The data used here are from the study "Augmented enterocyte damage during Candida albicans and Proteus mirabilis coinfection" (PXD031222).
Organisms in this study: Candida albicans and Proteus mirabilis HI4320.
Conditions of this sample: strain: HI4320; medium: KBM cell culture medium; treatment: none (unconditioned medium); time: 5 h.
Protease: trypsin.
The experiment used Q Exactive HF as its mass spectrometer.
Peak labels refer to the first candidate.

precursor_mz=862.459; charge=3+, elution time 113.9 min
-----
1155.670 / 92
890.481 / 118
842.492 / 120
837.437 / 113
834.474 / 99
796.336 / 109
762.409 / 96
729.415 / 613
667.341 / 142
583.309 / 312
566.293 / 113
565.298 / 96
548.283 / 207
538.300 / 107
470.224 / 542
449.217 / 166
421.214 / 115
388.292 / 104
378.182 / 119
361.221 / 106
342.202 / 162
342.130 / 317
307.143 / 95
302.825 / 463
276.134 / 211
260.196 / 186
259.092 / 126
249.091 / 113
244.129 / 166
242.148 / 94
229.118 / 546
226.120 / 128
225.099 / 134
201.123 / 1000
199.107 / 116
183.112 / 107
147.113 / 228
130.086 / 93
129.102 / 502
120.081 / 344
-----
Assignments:
147.113	y1
260.196	y2
388.292	y3
729.415	y6
842.492	y7
1155.670	y10
229.118	b2
342.202	b3
566.293	b5
667.341	b6
129.102	y1-H2O
130.086	y1-NH3
548.283	b5-H2O
762.409	b7-H2O
201.123	a2
538.300	a5
225.099	int. SH
244.129	int. DK
342.130	int. PED
470.224	int. PEDK
583.309	int. PEDKL
Call: DILSHTIGINHNDELALPEDKLK
Reliability: 99%
Alternative assignments: n/a
Share of listed intensity explained: 67%; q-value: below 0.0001; Source protein: S-ribosylhomocysteine lyase (luxS, B4EUW0); Residues whose order the peaks leave open: D1-I2, S4-H5, I7-D13, E14-A16, P18-D20